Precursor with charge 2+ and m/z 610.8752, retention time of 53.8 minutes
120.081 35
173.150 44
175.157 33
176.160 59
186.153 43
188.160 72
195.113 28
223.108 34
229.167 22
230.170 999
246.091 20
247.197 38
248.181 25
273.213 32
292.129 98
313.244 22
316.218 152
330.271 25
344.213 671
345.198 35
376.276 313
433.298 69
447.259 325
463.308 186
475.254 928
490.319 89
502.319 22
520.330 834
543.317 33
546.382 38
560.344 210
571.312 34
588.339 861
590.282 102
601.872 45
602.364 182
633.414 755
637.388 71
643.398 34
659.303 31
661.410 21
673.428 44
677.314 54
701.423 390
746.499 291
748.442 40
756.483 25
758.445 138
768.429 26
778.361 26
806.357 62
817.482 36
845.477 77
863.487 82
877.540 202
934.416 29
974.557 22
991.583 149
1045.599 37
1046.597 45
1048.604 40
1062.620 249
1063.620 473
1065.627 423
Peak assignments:
376.276 → y_1
463.308 → y_2
520.330 → y_3
633.414 → y_4
746.499 → y_5
877.540 → y_6
344.213 → b_1
475.254 → b_2
588.339 → b_3
701.423 → b_4
758.445 → b_5
845.477 → b_6
502.319 → y_3-H2O
571.312 → b_3-NH3
316.218 → a_1
447.259 → a_2
560.344 → a_3
673.428 → a_4
817.482 → a_6
601.872 → precursor-H2O^2+
602.364 → precursor-NH3^2+
230.170 → whole tag
Call: (tmt)-NMIIGSK(tmt)
Conf.: 0.99
Elemental formula: C48[13C]8H99N11[15N]2O14S; Monoisotopic mass: 1219.7364 Da; Precursor error: -0.5 ppm; Bonds covered: 6 of 6; Protein: Phosphoglucomutase 1 (Pgm1, Q9VUY9); Observed mass: 1219.736 Da

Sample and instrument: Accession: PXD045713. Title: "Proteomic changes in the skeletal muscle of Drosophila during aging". Sample organism: Drosophila melanogaster. Sample conditions: run type: fraction series; strain: w1118; material: thorax (skeletal muscle), male; mixed conditions: age 1 week and 8 weeks; fraction: 8. The proteins were cleaved with trypsin. MS2 spectra: HCD, acquired on Orbitrap Fusion.